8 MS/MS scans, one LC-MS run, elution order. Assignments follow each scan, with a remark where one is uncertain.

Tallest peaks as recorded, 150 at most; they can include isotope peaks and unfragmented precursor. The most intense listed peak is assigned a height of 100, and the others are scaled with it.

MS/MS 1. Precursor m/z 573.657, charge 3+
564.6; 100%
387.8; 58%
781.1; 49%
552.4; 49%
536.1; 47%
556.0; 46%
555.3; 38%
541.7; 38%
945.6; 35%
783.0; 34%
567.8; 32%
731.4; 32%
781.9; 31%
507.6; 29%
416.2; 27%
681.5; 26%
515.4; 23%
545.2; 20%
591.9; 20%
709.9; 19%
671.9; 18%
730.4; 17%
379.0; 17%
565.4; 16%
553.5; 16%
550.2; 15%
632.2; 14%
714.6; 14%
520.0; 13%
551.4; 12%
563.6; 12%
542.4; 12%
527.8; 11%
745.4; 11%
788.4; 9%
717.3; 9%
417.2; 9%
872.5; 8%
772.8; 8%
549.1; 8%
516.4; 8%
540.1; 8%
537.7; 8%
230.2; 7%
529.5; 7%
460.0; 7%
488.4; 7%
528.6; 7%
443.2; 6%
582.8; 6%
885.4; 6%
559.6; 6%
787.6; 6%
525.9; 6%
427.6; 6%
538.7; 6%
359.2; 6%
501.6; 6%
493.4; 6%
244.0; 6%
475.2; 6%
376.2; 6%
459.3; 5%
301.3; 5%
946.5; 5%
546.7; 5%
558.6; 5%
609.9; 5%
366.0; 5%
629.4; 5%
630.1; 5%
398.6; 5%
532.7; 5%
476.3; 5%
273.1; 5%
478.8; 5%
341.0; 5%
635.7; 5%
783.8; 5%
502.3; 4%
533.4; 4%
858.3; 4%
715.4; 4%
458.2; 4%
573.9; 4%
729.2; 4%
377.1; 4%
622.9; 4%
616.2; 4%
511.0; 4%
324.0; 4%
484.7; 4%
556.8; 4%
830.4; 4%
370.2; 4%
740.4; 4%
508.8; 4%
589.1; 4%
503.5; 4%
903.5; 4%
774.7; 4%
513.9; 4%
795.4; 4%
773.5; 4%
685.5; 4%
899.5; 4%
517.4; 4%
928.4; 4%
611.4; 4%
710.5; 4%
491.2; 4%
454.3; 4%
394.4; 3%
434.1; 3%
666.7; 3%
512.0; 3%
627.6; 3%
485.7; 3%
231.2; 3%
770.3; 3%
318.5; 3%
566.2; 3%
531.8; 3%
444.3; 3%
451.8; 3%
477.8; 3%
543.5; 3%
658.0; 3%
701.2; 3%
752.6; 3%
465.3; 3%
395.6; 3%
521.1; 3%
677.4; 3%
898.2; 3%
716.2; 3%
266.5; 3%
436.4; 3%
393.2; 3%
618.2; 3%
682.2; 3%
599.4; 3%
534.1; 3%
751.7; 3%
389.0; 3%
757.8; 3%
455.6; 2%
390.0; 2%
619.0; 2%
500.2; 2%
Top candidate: (tmt)-ASSNQIDQNRK(tmt) (very likely)
Peak labels: b1 = 301.3, y4²⁺ = 387.8, b3 = 475.2, y2-NH3 = 515.4, y2-NH3 M+1 = 516.4, precursor-H2O³⁺ = 567.8, y10²⁺ = 709.9, b5 = 717.3, b6 = 830.4, y5-NH3 = 872.5, b7 = 945.6, b7 M+1 = 946.5

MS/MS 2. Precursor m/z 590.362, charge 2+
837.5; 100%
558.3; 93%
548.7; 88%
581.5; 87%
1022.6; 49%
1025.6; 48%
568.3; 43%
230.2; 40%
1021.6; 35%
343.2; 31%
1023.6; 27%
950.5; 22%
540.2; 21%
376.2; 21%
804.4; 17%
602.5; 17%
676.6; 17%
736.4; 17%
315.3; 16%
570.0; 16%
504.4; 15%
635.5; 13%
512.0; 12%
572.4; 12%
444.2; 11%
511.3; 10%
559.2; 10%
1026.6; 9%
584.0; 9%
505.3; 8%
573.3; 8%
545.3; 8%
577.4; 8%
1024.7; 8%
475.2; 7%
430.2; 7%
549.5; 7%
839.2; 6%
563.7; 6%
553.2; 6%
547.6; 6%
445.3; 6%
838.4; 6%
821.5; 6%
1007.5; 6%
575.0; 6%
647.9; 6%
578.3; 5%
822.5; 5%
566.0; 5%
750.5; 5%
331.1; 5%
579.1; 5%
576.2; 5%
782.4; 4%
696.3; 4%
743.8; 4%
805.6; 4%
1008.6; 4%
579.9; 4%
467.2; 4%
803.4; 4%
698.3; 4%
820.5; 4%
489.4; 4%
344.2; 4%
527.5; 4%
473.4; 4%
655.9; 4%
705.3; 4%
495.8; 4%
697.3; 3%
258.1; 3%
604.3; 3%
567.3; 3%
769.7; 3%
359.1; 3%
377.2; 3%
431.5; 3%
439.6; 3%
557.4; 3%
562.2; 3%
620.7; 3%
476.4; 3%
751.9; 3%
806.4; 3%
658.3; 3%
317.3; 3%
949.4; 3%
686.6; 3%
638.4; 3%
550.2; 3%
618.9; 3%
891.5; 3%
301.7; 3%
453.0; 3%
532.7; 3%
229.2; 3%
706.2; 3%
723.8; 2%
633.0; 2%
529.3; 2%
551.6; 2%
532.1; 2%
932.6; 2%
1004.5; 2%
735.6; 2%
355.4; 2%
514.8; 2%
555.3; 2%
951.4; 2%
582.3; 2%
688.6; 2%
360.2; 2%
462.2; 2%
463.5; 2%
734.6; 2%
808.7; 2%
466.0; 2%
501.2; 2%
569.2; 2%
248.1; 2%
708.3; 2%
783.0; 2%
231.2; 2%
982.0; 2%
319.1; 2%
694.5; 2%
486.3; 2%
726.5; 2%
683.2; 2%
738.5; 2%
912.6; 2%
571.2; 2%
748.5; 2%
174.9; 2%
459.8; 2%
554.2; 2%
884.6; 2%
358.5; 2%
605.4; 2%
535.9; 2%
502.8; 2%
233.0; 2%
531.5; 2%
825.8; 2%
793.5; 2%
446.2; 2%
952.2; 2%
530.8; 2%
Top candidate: (tmt)-AGSIM(ox)VK(tmt) (likely)
Peak labels: y1 = 376.2, y1 M+1 = 377.2, y2 = 475.2, y2 M+1 = 476.4, b4-H2O = 540.2, b4 = 558.3, b4 M+1 = 559.2, precursor-H2O²⁺ = 581.5, b5 = 705.3, b6 = 804.4

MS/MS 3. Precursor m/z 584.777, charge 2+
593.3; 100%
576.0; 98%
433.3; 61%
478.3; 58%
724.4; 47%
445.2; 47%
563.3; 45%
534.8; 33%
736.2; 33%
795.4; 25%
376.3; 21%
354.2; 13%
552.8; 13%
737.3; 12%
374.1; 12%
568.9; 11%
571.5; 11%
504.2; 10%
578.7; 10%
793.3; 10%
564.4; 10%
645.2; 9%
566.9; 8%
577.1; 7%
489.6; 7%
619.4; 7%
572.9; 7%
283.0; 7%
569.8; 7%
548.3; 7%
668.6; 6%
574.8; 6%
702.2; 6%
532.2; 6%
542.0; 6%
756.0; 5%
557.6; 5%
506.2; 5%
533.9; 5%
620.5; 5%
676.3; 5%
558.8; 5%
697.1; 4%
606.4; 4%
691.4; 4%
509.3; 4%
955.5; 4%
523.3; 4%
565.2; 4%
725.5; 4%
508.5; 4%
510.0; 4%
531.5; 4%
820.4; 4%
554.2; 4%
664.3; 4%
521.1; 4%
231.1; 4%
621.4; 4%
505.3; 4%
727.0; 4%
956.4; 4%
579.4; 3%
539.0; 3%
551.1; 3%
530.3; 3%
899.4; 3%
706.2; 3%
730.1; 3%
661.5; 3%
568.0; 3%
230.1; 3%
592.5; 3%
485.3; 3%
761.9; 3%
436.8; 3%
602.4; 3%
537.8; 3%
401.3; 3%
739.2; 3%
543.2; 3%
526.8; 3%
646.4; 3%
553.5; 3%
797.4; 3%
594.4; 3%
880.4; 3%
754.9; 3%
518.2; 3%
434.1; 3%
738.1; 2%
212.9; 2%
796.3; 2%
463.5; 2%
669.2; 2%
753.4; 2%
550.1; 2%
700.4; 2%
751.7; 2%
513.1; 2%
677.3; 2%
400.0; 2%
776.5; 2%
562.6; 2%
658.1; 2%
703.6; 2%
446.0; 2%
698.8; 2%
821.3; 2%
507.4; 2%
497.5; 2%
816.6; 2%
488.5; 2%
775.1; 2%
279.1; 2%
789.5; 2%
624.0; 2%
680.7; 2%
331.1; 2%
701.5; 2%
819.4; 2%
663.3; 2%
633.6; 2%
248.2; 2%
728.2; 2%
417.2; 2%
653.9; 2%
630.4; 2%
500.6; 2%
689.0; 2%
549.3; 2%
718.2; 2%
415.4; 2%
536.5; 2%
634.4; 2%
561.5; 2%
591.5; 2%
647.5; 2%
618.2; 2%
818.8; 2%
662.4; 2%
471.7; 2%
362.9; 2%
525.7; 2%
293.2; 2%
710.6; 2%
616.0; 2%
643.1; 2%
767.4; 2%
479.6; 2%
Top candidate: no peptide assigned

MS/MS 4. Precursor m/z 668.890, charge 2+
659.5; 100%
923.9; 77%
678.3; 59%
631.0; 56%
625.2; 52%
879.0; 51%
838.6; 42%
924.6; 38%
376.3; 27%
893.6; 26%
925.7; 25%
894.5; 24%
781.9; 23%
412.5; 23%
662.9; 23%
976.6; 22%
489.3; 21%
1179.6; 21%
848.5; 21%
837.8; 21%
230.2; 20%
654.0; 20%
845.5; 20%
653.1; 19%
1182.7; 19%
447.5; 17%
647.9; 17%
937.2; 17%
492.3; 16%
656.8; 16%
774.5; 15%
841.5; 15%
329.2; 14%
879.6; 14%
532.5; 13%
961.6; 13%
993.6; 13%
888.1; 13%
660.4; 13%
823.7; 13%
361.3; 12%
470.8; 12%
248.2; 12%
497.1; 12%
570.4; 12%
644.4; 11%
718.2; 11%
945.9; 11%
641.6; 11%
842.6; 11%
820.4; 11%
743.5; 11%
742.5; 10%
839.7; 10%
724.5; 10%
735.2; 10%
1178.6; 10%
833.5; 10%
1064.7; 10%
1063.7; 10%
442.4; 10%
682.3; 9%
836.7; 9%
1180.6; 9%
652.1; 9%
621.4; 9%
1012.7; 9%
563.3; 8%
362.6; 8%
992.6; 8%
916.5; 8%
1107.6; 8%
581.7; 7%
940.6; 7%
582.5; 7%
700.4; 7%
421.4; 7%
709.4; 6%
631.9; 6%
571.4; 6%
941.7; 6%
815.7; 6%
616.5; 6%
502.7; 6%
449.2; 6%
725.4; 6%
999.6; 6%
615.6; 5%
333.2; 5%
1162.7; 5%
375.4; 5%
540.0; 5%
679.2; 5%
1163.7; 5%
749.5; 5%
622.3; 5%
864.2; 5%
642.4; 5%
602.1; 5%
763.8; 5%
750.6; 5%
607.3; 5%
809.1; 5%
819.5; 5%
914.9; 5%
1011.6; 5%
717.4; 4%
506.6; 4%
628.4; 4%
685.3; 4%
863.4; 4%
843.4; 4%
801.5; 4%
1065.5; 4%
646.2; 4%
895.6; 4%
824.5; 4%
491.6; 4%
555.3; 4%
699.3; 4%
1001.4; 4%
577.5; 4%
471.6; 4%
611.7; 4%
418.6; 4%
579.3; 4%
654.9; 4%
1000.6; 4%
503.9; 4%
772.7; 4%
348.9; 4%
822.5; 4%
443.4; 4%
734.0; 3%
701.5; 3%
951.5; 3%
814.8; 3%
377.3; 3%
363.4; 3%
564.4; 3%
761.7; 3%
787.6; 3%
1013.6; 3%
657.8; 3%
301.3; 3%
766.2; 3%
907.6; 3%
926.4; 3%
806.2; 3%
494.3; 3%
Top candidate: (tmt)-VAVC(cam)TRFVR (likely)
Peak labels: a1 = 301.3, b1 = 329.2, y3 = 421.4, y4 = 577.5, b4-H2O = 641.6, b4-H2O M+1 = 642.4, b4 = 659.5, b4 M+1 = 660.4, y5 = 678.3, y5 M+1 = 679.2, b5-H2O = 742.5, y6 = 838.6, y6 M+1 = 839.7, b6 = 916.5, b7 = 1063.7, b8 = 1162.7

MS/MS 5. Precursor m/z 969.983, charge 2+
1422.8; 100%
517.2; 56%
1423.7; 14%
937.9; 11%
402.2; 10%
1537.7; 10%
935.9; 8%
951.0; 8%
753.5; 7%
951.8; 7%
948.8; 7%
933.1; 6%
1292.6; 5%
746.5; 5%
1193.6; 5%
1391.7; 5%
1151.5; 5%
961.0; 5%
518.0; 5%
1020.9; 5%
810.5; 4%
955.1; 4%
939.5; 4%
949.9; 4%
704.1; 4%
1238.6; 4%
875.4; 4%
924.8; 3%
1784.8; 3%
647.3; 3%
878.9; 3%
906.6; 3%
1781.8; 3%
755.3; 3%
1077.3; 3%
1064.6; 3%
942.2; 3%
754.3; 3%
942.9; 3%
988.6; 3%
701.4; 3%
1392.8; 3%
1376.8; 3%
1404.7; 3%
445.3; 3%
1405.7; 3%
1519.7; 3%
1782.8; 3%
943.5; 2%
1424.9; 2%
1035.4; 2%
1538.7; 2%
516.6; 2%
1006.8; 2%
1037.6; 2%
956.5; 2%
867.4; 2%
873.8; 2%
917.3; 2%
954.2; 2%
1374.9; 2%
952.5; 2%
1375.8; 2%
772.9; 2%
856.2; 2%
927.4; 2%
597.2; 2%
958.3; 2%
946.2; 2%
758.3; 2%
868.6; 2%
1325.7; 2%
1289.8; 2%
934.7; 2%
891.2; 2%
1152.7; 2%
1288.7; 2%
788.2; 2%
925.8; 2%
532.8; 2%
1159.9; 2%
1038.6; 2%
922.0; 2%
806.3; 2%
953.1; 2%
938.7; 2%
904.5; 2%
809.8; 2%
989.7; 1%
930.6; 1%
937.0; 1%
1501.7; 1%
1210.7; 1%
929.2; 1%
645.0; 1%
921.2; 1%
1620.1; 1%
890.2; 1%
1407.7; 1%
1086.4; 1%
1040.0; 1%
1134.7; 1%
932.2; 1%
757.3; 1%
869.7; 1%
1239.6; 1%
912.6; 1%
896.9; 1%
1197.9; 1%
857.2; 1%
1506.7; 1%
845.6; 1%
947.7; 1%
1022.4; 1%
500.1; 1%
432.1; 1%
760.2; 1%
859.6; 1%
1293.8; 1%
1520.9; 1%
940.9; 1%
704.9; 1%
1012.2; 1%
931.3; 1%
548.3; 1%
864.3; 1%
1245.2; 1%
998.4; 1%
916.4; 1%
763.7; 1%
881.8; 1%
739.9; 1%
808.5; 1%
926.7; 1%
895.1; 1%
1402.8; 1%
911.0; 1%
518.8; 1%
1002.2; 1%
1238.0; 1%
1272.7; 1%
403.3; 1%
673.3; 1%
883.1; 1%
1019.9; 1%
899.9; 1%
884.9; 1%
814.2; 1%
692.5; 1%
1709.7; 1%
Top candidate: (tmt)-GDDPSSYLEVVQSASR (near certain)
Peak labels: b2 = 402.2, b2 M+1 = 403.3, b3 = 517.2, y6 = 647.3, b5 = 701.4, y7 = 746.5, precursor-H2O²⁺ = 961.0, y9 = 988.6, y9 M+1 = 989.7, b8 = 1064.6, b9 = 1193.6, y11 = 1238.6, y11 M+1 = 1239.6, b10 = 1292.6, b10 M+1 = 1293.8, b11 = 1391.7, b11 M+1 = 1392.8, y13-H2O = 1404.7, y13 = 1422.8, y13 M+1 = 1423.7, y14 = 1537.7, y14 M+1 = 1538.7

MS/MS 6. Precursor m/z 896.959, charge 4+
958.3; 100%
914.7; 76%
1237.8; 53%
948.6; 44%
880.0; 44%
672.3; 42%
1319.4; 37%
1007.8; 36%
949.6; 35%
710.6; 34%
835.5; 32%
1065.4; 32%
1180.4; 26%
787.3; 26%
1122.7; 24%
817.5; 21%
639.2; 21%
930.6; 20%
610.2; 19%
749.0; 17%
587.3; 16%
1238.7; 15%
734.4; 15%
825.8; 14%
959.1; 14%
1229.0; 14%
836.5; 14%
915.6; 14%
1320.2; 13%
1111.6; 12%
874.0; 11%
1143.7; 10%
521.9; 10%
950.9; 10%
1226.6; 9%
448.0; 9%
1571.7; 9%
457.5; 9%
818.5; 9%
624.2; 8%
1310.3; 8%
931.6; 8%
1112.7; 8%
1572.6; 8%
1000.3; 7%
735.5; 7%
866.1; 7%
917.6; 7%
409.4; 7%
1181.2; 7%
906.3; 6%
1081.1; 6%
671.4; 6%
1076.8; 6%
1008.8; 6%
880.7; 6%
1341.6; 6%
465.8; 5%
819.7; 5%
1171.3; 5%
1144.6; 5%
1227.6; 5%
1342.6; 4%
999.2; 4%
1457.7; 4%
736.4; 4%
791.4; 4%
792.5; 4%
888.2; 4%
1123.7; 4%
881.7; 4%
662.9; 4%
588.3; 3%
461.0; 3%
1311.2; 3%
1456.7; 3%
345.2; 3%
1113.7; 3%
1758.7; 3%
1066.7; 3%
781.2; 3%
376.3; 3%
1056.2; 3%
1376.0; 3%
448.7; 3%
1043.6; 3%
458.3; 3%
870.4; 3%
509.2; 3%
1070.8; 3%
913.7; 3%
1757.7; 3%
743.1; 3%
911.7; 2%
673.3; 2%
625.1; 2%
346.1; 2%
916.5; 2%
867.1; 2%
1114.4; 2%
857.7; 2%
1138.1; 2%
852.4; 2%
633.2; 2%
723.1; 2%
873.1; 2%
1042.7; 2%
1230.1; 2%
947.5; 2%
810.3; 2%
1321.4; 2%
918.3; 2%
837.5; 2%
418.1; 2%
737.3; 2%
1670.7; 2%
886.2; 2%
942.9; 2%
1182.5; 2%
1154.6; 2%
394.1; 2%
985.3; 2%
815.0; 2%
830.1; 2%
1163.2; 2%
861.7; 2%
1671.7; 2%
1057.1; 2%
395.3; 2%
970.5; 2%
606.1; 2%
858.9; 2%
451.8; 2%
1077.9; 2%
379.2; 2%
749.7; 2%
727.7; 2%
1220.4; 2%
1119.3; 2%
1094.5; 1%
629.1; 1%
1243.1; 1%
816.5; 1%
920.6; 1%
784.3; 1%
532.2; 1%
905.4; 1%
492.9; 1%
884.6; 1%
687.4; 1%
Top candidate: (tmt)-DLEFTIYDDDDVSPFLEGLEERPQRK(tmt) (near certain)
Peak labels: b1 = 345.2, y1 = 376.3, y5²⁺ = 457.5, y6²⁺ = 521.9, b3 = 587.3, b3 M+1 = 588.3, y13³⁺ = 610.2, y14³⁺ = 639.2, y15³⁺ = 672.3, y16³⁺ = 710.6, b4 = 734.4, b4 M+1 = 735.5, y17³⁺ = 749.0, y18³⁺ = 787.3, b5-H2O = 817.5, b5-H2O M+1 = 818.5, y19³⁺ = 825.8, b5 = 835.5, b5 M+1 = 836.5, y5 = 913.7, y13²⁺ = 914.7, b6-H2O = 930.6, b6-H2O M+1 = 931.6, b6 = 948.6, y14²⁺ = 958.3, y15²⁺ = 1007.8, y6 = 1042.7, y16²⁺ = 1065.4, b7 = 1111.6, b7 M+1 = 1112.7, y17²⁺ or b17²⁺ = 1122.7, y18²⁺ = 1180.4, b8 = 1226.6, b8 M+1 = 1227.6, y19²⁺ = 1237.8, y20²⁺ = 1319.4, b9 = 1341.6, b9 M+1 = 1342.6, b10 = 1456.7, b11 = 1571.7, b11 M+1 = 1572.6, b13 = 1757.7, b13 M+1 = 1758.7

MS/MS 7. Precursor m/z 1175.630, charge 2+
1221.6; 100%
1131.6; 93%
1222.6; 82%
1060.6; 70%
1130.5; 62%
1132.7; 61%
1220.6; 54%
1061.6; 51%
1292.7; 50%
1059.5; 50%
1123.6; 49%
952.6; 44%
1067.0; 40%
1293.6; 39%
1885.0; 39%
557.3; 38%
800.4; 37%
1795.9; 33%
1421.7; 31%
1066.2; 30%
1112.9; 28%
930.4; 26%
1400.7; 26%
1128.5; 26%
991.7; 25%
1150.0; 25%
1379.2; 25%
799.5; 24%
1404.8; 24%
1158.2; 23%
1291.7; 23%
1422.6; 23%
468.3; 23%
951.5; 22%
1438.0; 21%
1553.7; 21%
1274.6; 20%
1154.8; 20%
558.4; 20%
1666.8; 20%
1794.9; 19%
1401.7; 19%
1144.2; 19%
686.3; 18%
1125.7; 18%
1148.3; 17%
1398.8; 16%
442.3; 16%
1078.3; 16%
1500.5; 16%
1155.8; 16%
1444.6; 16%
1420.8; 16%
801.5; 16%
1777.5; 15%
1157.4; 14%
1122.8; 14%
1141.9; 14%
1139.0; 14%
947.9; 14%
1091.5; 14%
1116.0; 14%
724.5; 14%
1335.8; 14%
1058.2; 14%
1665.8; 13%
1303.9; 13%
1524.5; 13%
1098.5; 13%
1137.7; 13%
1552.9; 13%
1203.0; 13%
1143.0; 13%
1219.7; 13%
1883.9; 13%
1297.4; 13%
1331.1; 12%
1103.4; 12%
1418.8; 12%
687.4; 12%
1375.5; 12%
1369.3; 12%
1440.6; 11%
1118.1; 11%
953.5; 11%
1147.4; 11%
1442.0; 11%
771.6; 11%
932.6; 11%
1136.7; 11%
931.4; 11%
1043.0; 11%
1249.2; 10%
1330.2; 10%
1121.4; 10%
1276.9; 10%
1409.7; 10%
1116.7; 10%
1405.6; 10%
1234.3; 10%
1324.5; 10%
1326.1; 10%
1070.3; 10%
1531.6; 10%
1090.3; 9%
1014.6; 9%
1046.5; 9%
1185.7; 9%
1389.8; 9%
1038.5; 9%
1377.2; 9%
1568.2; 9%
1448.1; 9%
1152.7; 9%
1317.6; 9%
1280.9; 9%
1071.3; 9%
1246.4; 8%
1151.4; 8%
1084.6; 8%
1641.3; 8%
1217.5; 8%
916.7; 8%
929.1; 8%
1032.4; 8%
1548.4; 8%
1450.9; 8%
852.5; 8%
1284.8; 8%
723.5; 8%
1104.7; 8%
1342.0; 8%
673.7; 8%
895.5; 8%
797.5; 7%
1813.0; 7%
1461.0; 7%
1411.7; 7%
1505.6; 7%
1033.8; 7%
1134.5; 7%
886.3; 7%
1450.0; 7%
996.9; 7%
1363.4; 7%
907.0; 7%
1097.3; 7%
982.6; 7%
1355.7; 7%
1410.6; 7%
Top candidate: (tmt)-LVDELMEAPGDVEALAPPVR (near certain)
Peak labels: b2 = 442.3, y4 = 468.3, b3 = 557.3, b4 = 686.3, y7 = 723.5, b5 = 799.5, y8 = 852.5, b6 = 930.4, b6 M+1 = 931.4, y9 = 951.5, b7 = 1059.5, y11 = 1123.6, b8 = 1130.5, y12 = 1220.6, y13-NH3 = 1274.6, y13 = 1291.7, y14 = 1420.8

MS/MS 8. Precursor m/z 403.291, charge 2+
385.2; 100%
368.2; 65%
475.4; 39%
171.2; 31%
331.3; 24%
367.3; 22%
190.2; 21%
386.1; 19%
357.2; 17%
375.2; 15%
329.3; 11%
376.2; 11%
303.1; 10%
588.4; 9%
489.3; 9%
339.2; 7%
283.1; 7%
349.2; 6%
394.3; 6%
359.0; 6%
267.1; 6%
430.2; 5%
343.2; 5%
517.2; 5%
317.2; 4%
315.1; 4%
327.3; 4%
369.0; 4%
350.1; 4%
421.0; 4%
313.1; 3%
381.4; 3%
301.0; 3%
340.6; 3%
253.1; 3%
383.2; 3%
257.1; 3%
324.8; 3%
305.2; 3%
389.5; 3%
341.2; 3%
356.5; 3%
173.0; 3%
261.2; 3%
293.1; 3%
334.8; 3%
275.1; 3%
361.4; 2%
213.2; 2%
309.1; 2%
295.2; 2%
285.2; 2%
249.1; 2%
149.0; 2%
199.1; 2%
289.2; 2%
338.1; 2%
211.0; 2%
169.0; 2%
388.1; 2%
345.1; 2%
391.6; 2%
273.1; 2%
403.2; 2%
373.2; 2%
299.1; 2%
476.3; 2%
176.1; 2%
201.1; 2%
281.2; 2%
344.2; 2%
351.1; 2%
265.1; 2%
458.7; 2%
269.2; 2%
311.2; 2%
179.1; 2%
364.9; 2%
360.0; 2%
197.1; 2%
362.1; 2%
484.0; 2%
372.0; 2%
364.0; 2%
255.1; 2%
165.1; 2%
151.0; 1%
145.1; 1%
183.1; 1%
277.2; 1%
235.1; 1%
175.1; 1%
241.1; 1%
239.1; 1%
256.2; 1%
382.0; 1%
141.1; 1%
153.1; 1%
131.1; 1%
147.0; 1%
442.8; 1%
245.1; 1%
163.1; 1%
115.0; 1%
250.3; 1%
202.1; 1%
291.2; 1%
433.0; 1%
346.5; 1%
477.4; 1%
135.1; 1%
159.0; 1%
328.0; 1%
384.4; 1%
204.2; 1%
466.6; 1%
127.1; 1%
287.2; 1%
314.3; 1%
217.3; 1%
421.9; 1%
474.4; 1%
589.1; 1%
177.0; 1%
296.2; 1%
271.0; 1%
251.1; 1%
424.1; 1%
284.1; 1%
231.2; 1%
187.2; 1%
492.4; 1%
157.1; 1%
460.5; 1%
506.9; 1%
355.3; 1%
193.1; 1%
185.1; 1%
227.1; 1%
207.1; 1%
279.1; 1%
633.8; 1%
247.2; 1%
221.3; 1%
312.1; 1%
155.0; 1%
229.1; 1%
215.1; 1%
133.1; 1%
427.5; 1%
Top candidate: no confident match

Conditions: Sample species: Homo sapiens. Conditions of this sample: fraction: 18. The peptides come from proteins digested with trypsin. The fragmentation method was CID, and the measurements were made on Orbitrap Fusion Lumos. Fragment m/z values are accurate only to about 0.5.